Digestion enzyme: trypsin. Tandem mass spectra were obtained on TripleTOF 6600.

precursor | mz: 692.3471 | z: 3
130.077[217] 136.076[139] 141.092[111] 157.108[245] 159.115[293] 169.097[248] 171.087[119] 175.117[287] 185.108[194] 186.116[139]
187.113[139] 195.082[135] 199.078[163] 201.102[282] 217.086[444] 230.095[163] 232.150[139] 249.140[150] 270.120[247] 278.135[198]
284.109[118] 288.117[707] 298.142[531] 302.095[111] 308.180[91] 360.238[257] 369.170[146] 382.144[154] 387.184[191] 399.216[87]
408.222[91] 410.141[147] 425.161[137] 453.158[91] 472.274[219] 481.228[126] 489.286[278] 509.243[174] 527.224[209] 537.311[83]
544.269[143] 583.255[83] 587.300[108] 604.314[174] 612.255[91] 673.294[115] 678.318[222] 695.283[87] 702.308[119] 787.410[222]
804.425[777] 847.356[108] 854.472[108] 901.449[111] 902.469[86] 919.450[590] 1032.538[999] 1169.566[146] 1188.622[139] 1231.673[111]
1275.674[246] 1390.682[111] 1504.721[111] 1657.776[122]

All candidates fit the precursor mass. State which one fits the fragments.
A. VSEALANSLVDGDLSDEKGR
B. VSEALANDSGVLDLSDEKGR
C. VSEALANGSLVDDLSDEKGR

The peptide is VSEALANDSGVLDLSDEKGR (B).

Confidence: 99%
Marked peaks:
| m/z | ion |
|---|---|
| 175.117 | y1 |
| 360.238 | y3 |
| 489.286 | y4 |
| 604.314 | y5 |
| 804.425 | y7 |
| 919.450 | y8 |
| 1032.538 | y9 |
| 1188.622 | y11 |
| 1275.674 | y12 |
| 1390.682 | y13 |
| 1504.721 | y14 |
| 587.300 | y17^3+ |
| 387.184 | b4 |
| 157.108 | y1-18 |
| 787.410 | y7-17 |
| 901.449 | y8-18 |
| 169.097 | b2-18 |
| 298.142 | b3-18 |
| 369.170 | b4-18 |
| 159.115 | a2 |
| 288.117 | int SEA |